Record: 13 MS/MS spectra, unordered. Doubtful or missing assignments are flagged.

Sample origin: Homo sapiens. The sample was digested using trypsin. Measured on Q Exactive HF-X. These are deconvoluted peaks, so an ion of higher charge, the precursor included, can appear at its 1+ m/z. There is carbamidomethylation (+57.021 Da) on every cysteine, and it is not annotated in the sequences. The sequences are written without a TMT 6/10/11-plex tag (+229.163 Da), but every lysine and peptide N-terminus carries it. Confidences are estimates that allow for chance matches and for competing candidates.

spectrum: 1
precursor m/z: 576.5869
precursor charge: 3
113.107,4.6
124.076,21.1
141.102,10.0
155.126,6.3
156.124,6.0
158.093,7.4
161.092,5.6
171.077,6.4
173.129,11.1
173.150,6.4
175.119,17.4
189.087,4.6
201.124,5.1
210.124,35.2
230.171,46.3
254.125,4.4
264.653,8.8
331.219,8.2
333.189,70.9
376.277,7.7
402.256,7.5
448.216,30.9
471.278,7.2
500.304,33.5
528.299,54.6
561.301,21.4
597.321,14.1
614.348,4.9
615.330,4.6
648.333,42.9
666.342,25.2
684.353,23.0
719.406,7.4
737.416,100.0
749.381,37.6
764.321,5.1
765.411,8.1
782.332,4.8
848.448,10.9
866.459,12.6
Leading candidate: TAS[Phospho]GSS[Phospho]VTSLDGTR 90% or TAS[Phospho]GS[Phospho]SVTSLDGTR 5%
These differ only in where the modification sits.
Intensity explained: 54%
Bond coverage: 9 of 13
Residues whose order the peaks leave open: S3-S6, G12-T13
Matched peaks under the best match: y3 = 333.189, b4-H3PO4 = 528.299, intact tag = 230.171, y6 = 648.333, y7 = 749.381, y4 = 448.216, y5 = 561.301, y1 = 175.119, int. VT-CO = 173.129, y8 = 848.448, b1 = 331.219, b2 = 402.256, y1-NH3 = 158.093, b3-H3PO4 = 471.278, int. TS-H2O = 171.077, int. TS-CO = 161.092, int. VT = 201.124, b6-H3PO4 = 782.332, int. TS = 189.087, b5-H3PO4 = 615.330

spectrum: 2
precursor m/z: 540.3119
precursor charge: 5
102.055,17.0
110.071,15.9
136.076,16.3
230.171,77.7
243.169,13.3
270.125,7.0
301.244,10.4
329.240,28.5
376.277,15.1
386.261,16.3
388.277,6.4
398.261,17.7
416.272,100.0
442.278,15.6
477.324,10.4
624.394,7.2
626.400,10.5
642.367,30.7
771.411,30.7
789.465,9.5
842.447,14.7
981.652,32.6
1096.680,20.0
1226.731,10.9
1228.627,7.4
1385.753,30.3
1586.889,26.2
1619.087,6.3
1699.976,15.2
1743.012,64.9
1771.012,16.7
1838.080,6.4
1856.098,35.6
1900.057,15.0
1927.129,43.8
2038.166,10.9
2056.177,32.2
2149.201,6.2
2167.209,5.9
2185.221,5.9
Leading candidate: VSPEEAIKCEDKFTK 99%
Intensity explained: 76%
Bond coverage: 13 of 14
Residues whose order the peaks leave open: C9-E10
Matched peaks: b2 = 416.272, intact tag = 230.171, y8 = 1743.012, y10 = 1927.129, y9 = 1856.098, y4 = 981.652, y11 = 2056.177, b4 = 642.367, b5 = 771.411, y7 = 1385.753, b1 = 329.240, y5 = 1096.680, b2-H2O = 398.261, imm. E = 102.055, y1 = 376.277, b6 = 842.447, y11-H2O = 2038.166, a1 = 301.244, y2 = 477.324, y3 = 624.394, a2 = 388.277, y9-H2O = 1838.080, y12-H2O = 2167.209, y12 = 2185.221

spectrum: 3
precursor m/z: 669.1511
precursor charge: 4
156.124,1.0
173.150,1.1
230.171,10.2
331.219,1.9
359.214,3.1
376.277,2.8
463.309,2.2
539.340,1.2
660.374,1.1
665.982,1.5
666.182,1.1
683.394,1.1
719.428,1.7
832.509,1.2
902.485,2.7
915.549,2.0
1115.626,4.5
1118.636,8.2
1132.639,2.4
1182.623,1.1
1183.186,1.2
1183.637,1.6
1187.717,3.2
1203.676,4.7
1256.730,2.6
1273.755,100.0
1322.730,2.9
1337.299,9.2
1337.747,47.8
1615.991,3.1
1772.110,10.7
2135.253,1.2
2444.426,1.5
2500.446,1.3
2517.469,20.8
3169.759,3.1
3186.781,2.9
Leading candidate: KEKPKEDAYEYK 90%
Intensity explained: 14%
Bond coverage: 3 of 11
Residues whose order the peaks leave open: K1-D7, A8-E10
Matched peaks: b7 = 1772.110, intact tag = 230.171, precursor++ = 1337.299, y1 = 376.277, y5 = 902.485, y2 = 539.340, b10 = 2135.253

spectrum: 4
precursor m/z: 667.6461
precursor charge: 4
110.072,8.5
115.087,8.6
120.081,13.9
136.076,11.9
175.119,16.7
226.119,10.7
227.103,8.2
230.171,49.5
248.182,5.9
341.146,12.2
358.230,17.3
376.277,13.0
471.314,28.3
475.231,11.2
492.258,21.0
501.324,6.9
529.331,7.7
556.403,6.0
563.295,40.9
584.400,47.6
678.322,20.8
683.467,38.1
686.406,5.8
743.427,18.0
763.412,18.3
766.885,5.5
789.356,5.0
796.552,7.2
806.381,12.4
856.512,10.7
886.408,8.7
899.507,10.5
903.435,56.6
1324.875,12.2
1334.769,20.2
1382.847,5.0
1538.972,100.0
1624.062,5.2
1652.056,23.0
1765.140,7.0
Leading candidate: QLIVLGNKVDLLPQDAPGYR 99%
Intensity explained: 79%
Bond coverage: 14 of 19
Residues whose order the peaks leave open: G6-K8, V9-D10, P17-Y19
Matched peaks: b10 = 1538.972, y8 = 903.435, intact tag = 230.171, b3 = 584.400, y5 = 563.295, b4 = 683.467, b2 = 471.314, b11 = 1652.056, y4 = 492.258, y6 = 678.322, b1 = 358.230, y1 = 175.119, y7 = 806.381, int. PQD = 341.146, b8 = 1324.875, imm. Y = 136.076, y4-NH3 = 475.231, int. PQ = 226.119, y8-NH3 = 886.408, int. GNK = 529.331, b5 = 796.552, b12 = 1765.140, a3 = 556.403, int. NKVD = 686.406, a11 = 1624.062, y7-NH3 = 789.356

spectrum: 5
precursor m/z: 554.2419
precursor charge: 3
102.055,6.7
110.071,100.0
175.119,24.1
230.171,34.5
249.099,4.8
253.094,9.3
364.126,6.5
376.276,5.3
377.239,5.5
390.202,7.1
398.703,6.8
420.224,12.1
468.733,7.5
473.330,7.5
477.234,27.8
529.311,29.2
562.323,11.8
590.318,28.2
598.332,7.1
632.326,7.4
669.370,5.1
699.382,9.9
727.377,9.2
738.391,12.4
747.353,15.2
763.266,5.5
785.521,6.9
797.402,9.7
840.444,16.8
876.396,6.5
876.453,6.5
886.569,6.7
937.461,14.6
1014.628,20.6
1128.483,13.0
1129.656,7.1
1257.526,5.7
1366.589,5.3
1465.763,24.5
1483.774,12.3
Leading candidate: CSLHS[Phospho]AS[Phospho]PASVR 99%
Intensity explained: 53%
Bond coverage: 6 of 11
Residues whose order the peaks leave open: S5-S7, P8-V11
Matched peaks: imm. H = 110.071, intact tag = 230.171, y5 = 529.311, b3 = 590.318, b2 = 477.234, y1 = 175.119, a3 = 562.323, a4 = 699.382, b4 = 727.377, b1 = 390.202, y6-H3PO4 = 598.332, b5-H3PO4++ = 398.703, y7-H3PO4 = 669.370

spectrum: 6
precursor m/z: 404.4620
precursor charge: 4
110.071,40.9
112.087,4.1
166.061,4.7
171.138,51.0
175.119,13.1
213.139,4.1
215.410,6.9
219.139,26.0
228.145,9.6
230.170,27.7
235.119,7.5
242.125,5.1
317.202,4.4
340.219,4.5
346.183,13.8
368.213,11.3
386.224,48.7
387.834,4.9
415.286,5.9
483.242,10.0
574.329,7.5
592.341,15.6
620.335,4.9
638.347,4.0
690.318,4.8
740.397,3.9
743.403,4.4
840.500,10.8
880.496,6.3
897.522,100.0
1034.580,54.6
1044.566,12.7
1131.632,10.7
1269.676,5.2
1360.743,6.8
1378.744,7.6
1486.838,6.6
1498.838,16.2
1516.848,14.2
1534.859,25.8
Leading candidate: SS[Phospho]PHGKHGNR 95%
Intensity explained: 59%
Bond coverage: 8 of 9
Residues whose order the peaks leave open: G8-N9
Matched peaks: y6 = 897.522, y7 = 1034.580, b2-H3PO4 = 386.224, imm. H = 110.071, intact tag = 230.170, y3 = 346.183, y1 = 175.119, y5 = 840.500, y8 = 1131.632, y4 = 483.242, int. PH = 235.119, y6-NH3 = 880.496, int. GK = 415.286, y4++ = 242.125, b4-H3PO4 = 620.335, b1 = 317.202, imm. R-NH3 = 112.087

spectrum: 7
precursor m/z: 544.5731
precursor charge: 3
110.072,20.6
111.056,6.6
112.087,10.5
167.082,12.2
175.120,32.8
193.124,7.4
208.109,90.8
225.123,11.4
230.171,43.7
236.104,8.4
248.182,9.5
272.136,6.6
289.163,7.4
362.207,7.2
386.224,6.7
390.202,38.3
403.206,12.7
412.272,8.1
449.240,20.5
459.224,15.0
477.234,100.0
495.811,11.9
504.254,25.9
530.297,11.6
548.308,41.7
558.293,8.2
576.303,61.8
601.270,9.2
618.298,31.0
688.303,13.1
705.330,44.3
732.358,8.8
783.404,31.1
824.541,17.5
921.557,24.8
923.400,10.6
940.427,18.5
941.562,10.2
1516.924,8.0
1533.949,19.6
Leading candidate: CSVSS[Phospho]PSNTNNR 75% or CSVS[Phospho]SPSNTNNR 20%
These differ only in where the modification sits.
Matched peaks under the best match: b2 = 477.234, b3 = 576.303, y6 = 705.330, intact tag = 230.171, a3 = 548.308, b1 = 390.202, y1 = 175.120, y5 = 618.298, y4 = 504.254, a2 = 449.240, b2-H2O = 459.224, y6-NH3 = 688.303, y3 = 403.206, imm. R-NH3 = 112.087, y5-NH3 = 601.270, b5-H3PO4 = 732.358, b3-H2O = 558.293, y2 = 289.163, a1 = 362.207, y2-NH3 = 272.136

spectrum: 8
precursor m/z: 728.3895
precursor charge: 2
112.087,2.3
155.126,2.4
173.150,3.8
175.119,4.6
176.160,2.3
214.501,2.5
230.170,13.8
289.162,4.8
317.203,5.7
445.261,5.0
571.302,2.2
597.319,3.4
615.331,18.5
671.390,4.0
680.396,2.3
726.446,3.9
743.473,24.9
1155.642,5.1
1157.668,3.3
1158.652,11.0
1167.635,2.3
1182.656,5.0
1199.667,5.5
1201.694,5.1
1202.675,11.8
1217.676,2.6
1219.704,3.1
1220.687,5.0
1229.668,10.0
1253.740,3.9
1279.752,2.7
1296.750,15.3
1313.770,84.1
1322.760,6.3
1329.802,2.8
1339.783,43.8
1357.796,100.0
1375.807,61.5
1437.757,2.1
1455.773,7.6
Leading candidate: SQTS[Phospho]PKGGR 75% or SQT[Phospho]SPKGGR 10%
These differ only in where the modification sits.
Matched peaks under the best match: y5 = 743.473, b4-H3PO4 = 615.331, intact tag = 230.170, precursor = 1455.773, b1 = 317.203, b2 = 445.261, y3 = 289.162, y1 = 175.119, y5-NH3 = 726.446, imm. R-NH3 = 112.087

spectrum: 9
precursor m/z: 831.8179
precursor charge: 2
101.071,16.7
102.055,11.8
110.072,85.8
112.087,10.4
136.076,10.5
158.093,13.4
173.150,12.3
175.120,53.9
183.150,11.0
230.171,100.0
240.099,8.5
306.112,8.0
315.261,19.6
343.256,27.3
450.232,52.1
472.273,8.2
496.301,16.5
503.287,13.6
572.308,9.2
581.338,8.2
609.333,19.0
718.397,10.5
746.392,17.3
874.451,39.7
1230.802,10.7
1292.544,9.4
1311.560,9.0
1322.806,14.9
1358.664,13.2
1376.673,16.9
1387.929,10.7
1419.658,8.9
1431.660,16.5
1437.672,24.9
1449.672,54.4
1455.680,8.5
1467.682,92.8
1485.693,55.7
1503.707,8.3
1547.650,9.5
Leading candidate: LCS[Phospho]S[Phospho]SSSDTSSR 20% or LCS[Phospho]SS[Phospho]SSDTSSR 20% or LCS[Phospho]SSS[Phospho]SDTSSR 20% or LCS[Phospho]SSSS[Phospho]DTSSR 15% or something unlisted 25%
These differ only in where the modification sits.
Matched peaks under the best match: intact tag = 230.171, y1 = 175.120, y4 = 450.232, b1 = 343.256, a1 = 315.261, b2 = 503.287, y1-NH3 = 158.093, imm. R-NH3 = 112.087, b3-H3PO4 = 572.308

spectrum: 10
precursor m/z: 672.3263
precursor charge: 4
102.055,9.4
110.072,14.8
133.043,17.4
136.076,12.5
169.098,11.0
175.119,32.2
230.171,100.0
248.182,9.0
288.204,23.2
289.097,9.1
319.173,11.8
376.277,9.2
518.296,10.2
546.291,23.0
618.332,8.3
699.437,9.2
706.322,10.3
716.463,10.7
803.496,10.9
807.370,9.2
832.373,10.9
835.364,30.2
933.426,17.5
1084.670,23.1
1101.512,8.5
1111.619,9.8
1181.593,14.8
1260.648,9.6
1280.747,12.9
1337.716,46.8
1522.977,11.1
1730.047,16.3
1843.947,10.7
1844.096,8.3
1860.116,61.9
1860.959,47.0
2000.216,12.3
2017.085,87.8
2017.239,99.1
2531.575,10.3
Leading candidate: CGVCEVCQQPECGKCK 90%
Intensity explained: 24%
Bond coverage: 4 of 15
Residues whose order the peaks leave open: C1-V3, V6-C15
Matched peaks: intact tag = 230.171, b5 = 835.364, b3 = 546.291, imm. C(cam) = 133.043, b4 = 706.322, a3 = 518.296, imm. E = 102.055, y1 = 376.277, a5 = 807.370

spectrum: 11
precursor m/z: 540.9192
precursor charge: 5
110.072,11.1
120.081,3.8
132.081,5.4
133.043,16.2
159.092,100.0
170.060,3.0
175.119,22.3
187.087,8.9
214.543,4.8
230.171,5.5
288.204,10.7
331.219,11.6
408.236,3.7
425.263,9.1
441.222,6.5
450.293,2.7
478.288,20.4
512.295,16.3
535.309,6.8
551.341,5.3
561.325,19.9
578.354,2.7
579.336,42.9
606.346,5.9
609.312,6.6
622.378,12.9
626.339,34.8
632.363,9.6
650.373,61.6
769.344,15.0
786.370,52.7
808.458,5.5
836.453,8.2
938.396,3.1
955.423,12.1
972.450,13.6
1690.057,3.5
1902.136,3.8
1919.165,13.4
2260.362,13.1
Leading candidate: RLEAALVKRPNPDILDHER 60% or something unlisted 40%
Matched peaks: y1 = 175.119, b13 = 1919.165, b16 = 2260.362, imm. H = 110.072, y3 = 441.222, intact tag = 230.171, b13-NH3 = 1902.136, b11-NH3 = 1690.057

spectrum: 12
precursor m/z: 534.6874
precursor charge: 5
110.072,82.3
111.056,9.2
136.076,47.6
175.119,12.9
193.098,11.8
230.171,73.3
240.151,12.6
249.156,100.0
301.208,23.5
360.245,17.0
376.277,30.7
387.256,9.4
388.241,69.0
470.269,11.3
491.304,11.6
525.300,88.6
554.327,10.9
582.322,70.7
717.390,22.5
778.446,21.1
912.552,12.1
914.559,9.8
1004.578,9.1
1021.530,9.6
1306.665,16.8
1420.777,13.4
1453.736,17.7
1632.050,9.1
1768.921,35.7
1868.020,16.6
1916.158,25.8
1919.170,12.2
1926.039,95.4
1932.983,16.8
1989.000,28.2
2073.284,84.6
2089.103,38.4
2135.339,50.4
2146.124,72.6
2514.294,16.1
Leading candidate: ASHGYGGKFGVEQDRMDK 99%
Intensity explained: 47%
Bond coverage: 12 of 17
Residues whose order the peaks leave open: Y5-G6, G7-K8, V11-E12, Q13-D14, R15-M16
Matched peaks: b3 = 525.300, imm. H = 110.072, intact tag = 230.171, b4 = 582.322, b2 = 388.241, imm. Y = 136.076, y1 = 376.277, b1 = 301.208, y4 = 778.446, y10 = 1453.736, a2 = 360.245, y9 = 1306.665, y12 = 1868.020, b10 = 1420.777, y2 = 491.304, a4 = 554.327, y6 = 1021.530

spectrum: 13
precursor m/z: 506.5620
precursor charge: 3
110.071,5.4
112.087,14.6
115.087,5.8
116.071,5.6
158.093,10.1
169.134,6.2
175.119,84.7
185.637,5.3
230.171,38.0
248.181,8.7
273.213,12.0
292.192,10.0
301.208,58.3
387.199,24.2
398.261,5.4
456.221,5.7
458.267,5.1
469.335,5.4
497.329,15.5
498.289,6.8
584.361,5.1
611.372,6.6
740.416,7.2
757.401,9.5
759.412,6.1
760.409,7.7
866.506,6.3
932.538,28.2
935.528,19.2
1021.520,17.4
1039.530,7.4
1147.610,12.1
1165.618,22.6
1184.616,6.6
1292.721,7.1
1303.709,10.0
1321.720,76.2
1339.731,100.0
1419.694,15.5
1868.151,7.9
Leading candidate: APVSGS[Phospho]RS[Phospho]PDR 95%
Intensity explained: 40%
Bond coverage: 6 of 10
Residues whose order the peaks leave open: G5-S8, P9-D10
Matched peaks: y1 = 175.119, b1 = 301.208, intact tag = 230.171, y3 = 387.199, b3 = 497.329, imm. R-NH3 = 112.087, a1 = 273.213, y1-NH3 = 158.093, b7-H3PO4 = 866.506, y4-H3PO4 = 456.221, b2 = 398.261, a3 = 469.335, b4 = 584.361